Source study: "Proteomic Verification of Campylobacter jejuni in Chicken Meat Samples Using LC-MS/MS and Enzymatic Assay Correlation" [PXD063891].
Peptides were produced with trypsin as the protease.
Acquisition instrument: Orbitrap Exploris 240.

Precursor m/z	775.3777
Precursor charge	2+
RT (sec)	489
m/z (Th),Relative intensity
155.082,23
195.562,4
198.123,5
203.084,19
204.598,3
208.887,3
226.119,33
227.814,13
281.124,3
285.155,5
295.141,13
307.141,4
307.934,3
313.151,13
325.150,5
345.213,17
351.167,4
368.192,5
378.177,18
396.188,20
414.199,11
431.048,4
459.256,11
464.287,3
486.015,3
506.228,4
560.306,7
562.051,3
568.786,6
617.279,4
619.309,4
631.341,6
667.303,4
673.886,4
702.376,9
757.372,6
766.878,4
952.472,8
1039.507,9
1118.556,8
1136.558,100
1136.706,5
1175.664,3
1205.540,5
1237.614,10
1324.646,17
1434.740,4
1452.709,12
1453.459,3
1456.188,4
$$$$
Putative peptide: PGASTPSSYAATNPTK
Est. probability: 0.99
Elemental formula: C66H104N18O25; Calculated monoisotopic mass: 1548.7420 Da; Explained intensity: 73%; Cleavages seen: 12 of 15; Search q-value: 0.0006; Measured neutral mass: 1548.741 Da; Residues the ladder does not order: S8-Y9, P14-K16
Labelled peaks:
345.213  y3+
459.256  y4+
560.306  y5+
631.341  y6+
702.376  y7+
952.472  y9+
1039.507  y10+
1136.558  y11+
568.786  y11++
1237.614  y12+
619.309  y12++
1324.646  y13+
1452.709  y15+
155.082  b2+
226.119  b3+
313.151  b4+
414.199  b5+
1205.540  b13+
1118.556  y11-H2O+
295.141  b4-H2O+
396.188  b5-H2O+
667.303  b8-H2O+
198.123  a3+
285.155  a4+
506.228  PSSYA internal